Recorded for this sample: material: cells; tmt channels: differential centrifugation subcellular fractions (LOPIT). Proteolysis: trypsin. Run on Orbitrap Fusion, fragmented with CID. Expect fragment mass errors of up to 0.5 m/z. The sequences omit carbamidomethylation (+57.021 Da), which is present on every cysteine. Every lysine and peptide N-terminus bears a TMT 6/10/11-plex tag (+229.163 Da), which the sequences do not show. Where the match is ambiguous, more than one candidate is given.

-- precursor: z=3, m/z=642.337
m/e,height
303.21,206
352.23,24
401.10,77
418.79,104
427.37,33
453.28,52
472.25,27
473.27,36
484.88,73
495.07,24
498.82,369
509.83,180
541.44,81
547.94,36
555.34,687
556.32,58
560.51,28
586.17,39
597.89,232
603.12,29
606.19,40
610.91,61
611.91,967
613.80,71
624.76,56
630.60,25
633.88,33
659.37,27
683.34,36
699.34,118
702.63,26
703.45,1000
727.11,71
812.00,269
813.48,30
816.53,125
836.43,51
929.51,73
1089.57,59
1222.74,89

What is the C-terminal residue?
That is arginine (R).

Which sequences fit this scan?
LEGGIHCLIPGMDQR (firm)

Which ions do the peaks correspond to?
| m/z | ion |
|---|---|
| 303.21 | y2 |
| 606.19 | y5 |
| 703.45 | y6 |
| 352.23 | y6(2+) |
| 816.53 | y7 |
| 929.51 | y8 |
| 1089.57 | y9 |
| 613.80 | y10(2+) |
| 472.25 | b2 |
| 586.17 | b4 |
| 836.43 | b6 |
| 418.79 | b6(2+) |
| 498.82 | b7(2+) |
| 555.34 | b8(2+) |
| 1222.74 | b9 |
| 611.91 | b9(2+) |
| 812.00 | b13(2+) |
| 699.34 | b5 or y12(2+) |

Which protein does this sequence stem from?
Band 7/Mec-2 family protein (PAPYR_6791, A0ABQ8UGX3), residues 164 to 178.